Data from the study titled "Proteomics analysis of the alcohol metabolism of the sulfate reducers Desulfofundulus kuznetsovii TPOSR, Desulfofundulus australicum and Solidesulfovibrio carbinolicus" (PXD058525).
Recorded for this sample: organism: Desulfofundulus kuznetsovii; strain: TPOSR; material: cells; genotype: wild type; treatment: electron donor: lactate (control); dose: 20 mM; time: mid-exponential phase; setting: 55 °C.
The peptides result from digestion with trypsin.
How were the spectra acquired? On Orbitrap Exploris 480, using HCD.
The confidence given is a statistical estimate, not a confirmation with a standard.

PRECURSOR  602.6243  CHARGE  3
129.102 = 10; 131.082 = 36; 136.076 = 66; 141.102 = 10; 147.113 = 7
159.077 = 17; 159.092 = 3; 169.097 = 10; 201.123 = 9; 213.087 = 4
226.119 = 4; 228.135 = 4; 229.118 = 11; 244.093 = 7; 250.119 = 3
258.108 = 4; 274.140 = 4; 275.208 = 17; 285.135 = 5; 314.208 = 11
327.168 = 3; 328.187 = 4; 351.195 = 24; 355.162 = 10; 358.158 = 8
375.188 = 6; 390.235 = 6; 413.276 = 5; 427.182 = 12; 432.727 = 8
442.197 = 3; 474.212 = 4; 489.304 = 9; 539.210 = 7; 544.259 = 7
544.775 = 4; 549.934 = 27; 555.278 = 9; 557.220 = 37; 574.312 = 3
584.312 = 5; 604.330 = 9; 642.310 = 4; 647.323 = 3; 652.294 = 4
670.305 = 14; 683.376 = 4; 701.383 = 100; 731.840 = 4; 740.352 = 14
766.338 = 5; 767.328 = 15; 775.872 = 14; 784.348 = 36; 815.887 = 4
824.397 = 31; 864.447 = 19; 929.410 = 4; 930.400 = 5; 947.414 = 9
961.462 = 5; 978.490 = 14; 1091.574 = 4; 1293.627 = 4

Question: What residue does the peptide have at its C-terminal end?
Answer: K = lysine.

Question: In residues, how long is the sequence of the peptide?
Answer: The peptide is 17 residues long.

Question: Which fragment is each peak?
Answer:
ion	m/z
y1 +K	147.11
y2 +K	275.21
y3 +D	390.24
y4 +V	489.30
y5 +D	604.33
y6 +P	701.38
y6^2	351.20
y7 +Y	864.45
y7^2	432.73
y8 +N	978.49
y9 +L	1091.57
y11 +SD	1293.63
y11^2	647.32
y13^2 +GE	740.35
y14^2 +A	775.87
y15^2 +P	824.40
y15^3	549.93
b2 +SA	159.08
b4 +PA	327.17
y1-H2O	129.10
y6-H2O	683.38
y8-NH3	961.46
y13-NH3^2	731.84
y15-NH3^2	815.89
a2	131.08
a3	228.14
int. AP-CO	141.10
int. AP	169.10
int. DL-CO	201.12
int. PD	213.09
int. PAG	226.12
int. DL	229.12
int. AGE	258.11
int. PAGE	355.16
int. PDVD	427.18
int. PAGES	442.20
int. PDVDK	555.28
int. PAGESD	557.22
imm Y	136.08

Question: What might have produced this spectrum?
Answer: SAPAGESDLNYPDVDKK
Estimated confidence: very strong